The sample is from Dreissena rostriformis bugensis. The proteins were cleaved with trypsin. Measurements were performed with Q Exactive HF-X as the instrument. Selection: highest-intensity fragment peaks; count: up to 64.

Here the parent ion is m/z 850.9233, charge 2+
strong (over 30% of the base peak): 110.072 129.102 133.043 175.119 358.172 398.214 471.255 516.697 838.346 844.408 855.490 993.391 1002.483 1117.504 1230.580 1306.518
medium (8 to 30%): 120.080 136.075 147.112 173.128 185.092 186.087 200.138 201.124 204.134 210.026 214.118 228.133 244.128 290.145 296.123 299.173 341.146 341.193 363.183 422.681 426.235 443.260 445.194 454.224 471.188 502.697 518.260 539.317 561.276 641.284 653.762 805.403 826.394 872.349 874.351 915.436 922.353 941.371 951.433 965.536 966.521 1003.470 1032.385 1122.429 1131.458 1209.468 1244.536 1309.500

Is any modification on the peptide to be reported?
No, nothing to report.

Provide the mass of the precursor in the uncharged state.
In daltons, 1699.832, from (m/z − 1.00728) × 2.

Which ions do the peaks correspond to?
imm. H 110.072, y1-H2O 129.102, imm. Y 136.075, y1 147.112, y2 204.134, b3 244.128, b4-NH3 341.146, y3 341.193, b4 358.172, y4 398.214, a5 443.260, b5-NH3 454.224, b5 471.255, y5 561.276, int PWYGH 641.284, y7 844.408, y9 1002.483, y10 1117.504, y11 1230.580

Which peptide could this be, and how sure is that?
SGVNLIDSAPWYGHGK [very strong, 99%]

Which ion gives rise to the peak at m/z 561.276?
m/z 561.276 is due to y5, that is, the last 5 residues (YGHGK), charge 1+.